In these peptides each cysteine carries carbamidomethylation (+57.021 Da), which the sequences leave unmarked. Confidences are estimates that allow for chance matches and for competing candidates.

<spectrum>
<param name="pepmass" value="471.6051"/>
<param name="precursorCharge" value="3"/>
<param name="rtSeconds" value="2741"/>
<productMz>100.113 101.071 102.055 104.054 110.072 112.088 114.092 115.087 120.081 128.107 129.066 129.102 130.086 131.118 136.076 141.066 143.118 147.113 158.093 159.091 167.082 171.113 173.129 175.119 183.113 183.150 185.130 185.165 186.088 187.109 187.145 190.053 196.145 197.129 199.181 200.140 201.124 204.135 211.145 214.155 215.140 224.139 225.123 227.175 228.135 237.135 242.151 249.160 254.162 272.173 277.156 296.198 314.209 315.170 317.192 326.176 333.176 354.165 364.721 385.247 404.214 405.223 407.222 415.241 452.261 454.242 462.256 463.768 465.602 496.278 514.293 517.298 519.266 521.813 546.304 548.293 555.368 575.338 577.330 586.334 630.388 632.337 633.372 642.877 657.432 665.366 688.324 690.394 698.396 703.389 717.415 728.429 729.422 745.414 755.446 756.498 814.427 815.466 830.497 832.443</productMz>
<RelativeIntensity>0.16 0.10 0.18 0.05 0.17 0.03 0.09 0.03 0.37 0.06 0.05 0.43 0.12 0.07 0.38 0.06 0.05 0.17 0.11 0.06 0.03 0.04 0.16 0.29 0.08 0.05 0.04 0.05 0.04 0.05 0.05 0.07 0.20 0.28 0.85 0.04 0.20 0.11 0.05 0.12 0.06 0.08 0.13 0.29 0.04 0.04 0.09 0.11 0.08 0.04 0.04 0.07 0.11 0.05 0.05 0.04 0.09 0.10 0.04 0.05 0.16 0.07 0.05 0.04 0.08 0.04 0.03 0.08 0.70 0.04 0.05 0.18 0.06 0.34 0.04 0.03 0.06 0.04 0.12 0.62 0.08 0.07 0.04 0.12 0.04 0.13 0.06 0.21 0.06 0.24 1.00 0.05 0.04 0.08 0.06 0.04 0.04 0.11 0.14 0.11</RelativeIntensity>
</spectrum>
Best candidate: QLEVPRPYIAAR
Probability: 98%
Modified residues: none; Formula: C64H105N19O17; Monoisotopic mass: 1411.7936 Da; Precursor mass error: -0.1 ppm; Explained intensity: 31%; Backbone bonds with an ion: 6 of 11; Measured neutral mass: 1411.793 Da
Interpreted peaks: 101.071 a1 | 102.055 imm(E) | 112.088 imm(R-NH3) | 136.076 imm(Y) | 158.093 y1-NH3 | 175.119 y1 | 214.155 a2 | 224.139 b2-H2O | 225.123 b2-NH3 | 242.151 b2 | 317.192 y3 | 354.165 b3-NH3 | 415.241 y7-NH3 2+ | 463.768 y8-NH3 2+ | 465.602 parent-H2O 3+ | 521.813 y9 2+ | 577.330 y10-H2O 2+ | 586.334 y10 2+ | 642.877 y11 2+ | 690.394 y6 | 698.396 int PRPYIA

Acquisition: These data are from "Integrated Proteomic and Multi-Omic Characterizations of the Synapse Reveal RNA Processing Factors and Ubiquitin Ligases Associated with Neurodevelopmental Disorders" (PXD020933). Species listed for the study: Homo sapiens and Mus musculus. The study maps the composition of the excitatory synapse by proteomics of postsynaptic density (PSD) preparations from human iPSC-derived induced neurons and third-trimester fetal human cortex. It also maps the interactors of the neurodevelopmental disorder proteins CUL3 and DDX3X by immunoprecipitation from adult mouse cortex, with IgG as control. Sample conditions: strain: hiPSC-derived induced neurons; material: induced neurons; time: 3 weeks; extract: postsynaptic density fraction. The protein sample was treated with trypsin for digestion. The mass spectrometer used was Q Exactive, with HCD as the fragmentation method.